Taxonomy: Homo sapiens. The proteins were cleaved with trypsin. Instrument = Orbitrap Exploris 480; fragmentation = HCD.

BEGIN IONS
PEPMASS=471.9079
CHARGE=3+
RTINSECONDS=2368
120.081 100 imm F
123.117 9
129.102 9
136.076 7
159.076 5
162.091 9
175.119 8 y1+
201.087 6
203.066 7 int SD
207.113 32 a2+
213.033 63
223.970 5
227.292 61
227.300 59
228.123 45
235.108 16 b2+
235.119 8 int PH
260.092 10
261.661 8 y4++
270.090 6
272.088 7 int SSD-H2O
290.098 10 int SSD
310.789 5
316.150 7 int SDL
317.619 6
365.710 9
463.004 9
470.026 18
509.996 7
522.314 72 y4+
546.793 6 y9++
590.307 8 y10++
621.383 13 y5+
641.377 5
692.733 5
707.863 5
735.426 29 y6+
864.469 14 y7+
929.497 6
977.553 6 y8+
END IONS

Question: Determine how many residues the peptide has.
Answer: Residues: 12.

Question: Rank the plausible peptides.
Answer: FSSDLENVPHLR
Certainty: 99%
Could also be: n/a

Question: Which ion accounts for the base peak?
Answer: The peak at m/z 120.081 is imm F: the immonium ion of phenylalanine.

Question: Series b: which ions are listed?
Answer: b2.

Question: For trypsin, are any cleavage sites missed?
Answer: No missed sites.